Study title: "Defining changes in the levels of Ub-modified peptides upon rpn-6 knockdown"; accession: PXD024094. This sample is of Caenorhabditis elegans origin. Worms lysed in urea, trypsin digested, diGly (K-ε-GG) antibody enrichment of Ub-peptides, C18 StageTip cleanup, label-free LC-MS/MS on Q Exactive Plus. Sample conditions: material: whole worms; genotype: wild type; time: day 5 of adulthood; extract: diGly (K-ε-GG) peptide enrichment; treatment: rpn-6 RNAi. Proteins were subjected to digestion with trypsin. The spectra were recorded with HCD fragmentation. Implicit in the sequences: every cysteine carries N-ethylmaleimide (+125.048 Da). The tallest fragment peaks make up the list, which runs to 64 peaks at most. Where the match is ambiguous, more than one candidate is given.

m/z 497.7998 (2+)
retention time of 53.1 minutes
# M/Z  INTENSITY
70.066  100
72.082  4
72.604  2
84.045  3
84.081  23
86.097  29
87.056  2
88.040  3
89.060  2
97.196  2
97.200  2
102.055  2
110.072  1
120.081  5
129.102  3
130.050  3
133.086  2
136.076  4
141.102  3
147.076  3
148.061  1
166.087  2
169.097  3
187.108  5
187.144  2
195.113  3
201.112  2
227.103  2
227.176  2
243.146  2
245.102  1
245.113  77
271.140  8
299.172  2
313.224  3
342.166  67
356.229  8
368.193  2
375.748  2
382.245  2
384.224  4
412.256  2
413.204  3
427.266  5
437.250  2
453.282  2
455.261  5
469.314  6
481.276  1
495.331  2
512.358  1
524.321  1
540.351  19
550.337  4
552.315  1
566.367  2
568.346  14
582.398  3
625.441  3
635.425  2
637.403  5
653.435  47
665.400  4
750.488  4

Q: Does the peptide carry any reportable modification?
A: Yes, the peptide is modified: a diglycine remnant of ubiquitin on K2.

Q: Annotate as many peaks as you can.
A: imm. P 70.07; y_2 245.11; y_3 342.17; b_5 653.44; imm. L/I 86.10; int. K[GG]IIA 540.35; b_2 356.23; b_3 469.31; b_6 750.49; int. AP-CO 141.10; int. PP 195.11; a_5 625.44; b_4 582.40; imm. E-H2O 84.05; y_4 413.20; y_1-H2O 130.05; int. AP 169.10; b_6++ 375.75; y_2-H2O 227.10; int. II 227.18; imm. E 102.06; b_5-H2O 635.43; y_1 148.06

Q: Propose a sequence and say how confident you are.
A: IK[GG]IIAPPE, probability 99%